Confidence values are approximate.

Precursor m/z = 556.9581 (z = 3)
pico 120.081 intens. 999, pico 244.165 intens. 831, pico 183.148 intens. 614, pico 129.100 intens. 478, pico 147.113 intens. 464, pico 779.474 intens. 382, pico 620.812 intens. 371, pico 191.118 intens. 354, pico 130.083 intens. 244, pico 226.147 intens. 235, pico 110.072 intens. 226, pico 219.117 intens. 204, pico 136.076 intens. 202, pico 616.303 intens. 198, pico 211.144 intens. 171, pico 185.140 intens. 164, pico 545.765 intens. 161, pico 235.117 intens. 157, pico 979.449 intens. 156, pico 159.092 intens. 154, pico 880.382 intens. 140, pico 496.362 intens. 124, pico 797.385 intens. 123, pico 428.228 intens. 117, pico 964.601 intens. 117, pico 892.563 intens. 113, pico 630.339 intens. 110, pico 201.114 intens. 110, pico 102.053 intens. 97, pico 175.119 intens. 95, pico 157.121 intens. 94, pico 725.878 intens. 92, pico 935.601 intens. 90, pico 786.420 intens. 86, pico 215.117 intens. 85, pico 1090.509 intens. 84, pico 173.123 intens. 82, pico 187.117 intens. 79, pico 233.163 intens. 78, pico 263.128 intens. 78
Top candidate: FAPISGGDHTELTVPK
Posterior probability: 0.90
Formula: C75H117N19O24; Theoretical neutral mass: 1667.8519 Da; Intensity explained: 38%; Cleavages seen: 4 of 15; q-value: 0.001; Precursor neutral mass: 1667.852 Da; Order not shown by the fragments: F1-A2, P3-I4, S5-V14
Interpreted peaks: 147.113: y1; 244.165: y2; 620.812: y12++; 725.878: y14++; 191.118: a2; 110.072: immonium H; 120.081: immonium F

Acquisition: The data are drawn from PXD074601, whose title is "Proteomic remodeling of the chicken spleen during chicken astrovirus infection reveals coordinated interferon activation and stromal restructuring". The biological source of the sample is Gallus gallus. Protease for the digest: trypsin. MS/MS acquired on Q Exactive.